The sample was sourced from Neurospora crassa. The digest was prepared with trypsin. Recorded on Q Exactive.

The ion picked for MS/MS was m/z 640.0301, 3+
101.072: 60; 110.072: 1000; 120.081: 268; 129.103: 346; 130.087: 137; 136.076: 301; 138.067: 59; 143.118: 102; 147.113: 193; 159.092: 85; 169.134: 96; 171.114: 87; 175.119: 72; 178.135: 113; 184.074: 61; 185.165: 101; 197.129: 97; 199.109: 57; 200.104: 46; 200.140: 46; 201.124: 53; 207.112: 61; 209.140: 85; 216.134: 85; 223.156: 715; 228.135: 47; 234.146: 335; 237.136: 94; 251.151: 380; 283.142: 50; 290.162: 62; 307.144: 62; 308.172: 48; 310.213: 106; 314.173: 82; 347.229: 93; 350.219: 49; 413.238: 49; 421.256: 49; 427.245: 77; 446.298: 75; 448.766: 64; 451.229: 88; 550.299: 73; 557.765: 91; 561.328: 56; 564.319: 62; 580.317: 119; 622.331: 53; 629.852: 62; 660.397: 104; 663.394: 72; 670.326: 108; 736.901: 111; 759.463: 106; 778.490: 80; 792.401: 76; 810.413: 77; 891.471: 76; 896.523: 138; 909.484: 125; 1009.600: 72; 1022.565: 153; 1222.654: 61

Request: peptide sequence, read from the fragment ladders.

Precursor at m/z 640.0301 and 3+, hence neutral mass 1917.068 Da.

y-ion ladder, read starting at the C-terminus, from H2O plus a proton (19.018):
y1 147.113: +128.095 = K
y2 234.146: +87.033 = S
y3 347.229: +113.083 = L/I
y4 446.298: +99.069 = V
y5 561.328: +115.030 = D
y6 660.397: +99.069 = V
y7 759.463: +99.066 = V
y8 896.523: +137.060 = H
y9 1009.600: +113.077 = L/I
Taking the last y ion from MH+ leaves 908.48 = a gap that this step does not resolve

b ions in order from the N-terminus, measured from a proton (1.007):
b2 251.151: +250.144 = maybe H + L/I; order not shown
b3 308.172: +57.021 = G
b4 421.256: +113.084 = L/I
b(n) 622.331: +201.075 = maybe N + S; order not shown
b(n) 810.413: +188.082 = maybe S + T; order not shown
b(n) 909.484: +99.071 = V
b(n) 1022.565: +113.081 = L/I

These singly charged ions give only part of the sequence: [250.144 Da]GL[201.075 Da][188.082 Da]VLHVVDVLSK. Any L could be I.

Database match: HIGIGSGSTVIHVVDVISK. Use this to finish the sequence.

- HI: calculated 250.143, observed 250.144
- GSG: calculated 201.075, observed 201.075
- ST: calculated 188.080, observed 188.082
The peptide's calculated mass is 1917.068 Da.

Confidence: 0.99
Peak assignments: y1 at 147.113, y2 at 234.146, y3 at 347.229, y4 at 446.298, y5 at 561.328, y6 at 660.397, y7 at 759.463, y8 at 896.523, y8++ at 448.766, y9 at 1009.600, b2 at 251.151, b3 at 308.172, b4 at 421.256, b7 at 622.331, b9 at 810.413, b10 at 909.484, b11 at 1022.565, b12++ at 580.317, b13++ at 629.852, b15++ at 736.901, y1-H2O at 129.103, y1-NH3 at 130.087, y2-H2O at 216.134, b3-H2O at 290.162, b9-H2O at 792.401, b10-H2O at 891.471, a2 at 223.156, internal IG-CO at 143.118, internal IG at 171.114, internal TV at 201.124, internal HV-CO at 209.140, internal GIG at 228.135, internal HV at 237.136, internal VVD at 314.173, internal VIH at 350.219, internal VVDV at 413.238, internal HVVD at 451.229, H immonium at 110.072